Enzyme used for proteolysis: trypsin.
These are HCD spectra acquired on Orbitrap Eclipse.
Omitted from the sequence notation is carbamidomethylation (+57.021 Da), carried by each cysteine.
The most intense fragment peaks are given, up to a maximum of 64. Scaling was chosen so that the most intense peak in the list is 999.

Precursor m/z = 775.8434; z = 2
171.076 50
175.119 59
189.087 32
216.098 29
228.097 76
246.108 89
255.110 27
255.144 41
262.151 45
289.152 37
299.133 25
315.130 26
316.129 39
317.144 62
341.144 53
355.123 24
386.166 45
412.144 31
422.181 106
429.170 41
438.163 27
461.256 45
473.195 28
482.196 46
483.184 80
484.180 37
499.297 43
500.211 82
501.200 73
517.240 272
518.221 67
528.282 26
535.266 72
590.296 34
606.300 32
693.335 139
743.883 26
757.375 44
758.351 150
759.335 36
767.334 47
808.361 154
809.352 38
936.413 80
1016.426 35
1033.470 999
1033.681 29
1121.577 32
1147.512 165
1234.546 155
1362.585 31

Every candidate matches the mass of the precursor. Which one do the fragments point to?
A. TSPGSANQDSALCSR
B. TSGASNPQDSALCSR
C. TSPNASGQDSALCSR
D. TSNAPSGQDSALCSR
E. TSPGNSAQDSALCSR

The answer is B. Looking at matched b and y ions, we get 11 for A, 17 for B, 11 for C, 11 for D and 11 for E.

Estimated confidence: firm
Interpreted peaks: b2-H2O at 171.076 | y1 at 175.119 | b2 at 189.087 | internal SGA at 216.098 | b3-H2O at 228.097 | b3 at 246.108 | y2 at 262.151 | a4 at 289.152 | b4-H2O at 299.133 | b4 at 317.144 | internal PQD at 341.144 | b5-H2O at 386.166 | y3 at 422.181 | b6-H2O at 500.211 | y9^2+ at 517.240 | b6 at 518.221 | y4 at 535.266 | y5 at 606.300 | y6 at 693.335 | precursor-NH3^2+ at 767.334 | y7 at 808.361 | y8 at 936.413 | b11 at 1016.426 | y9 at 1033.470 | y10 at 1147.512 | y11 at 1234.546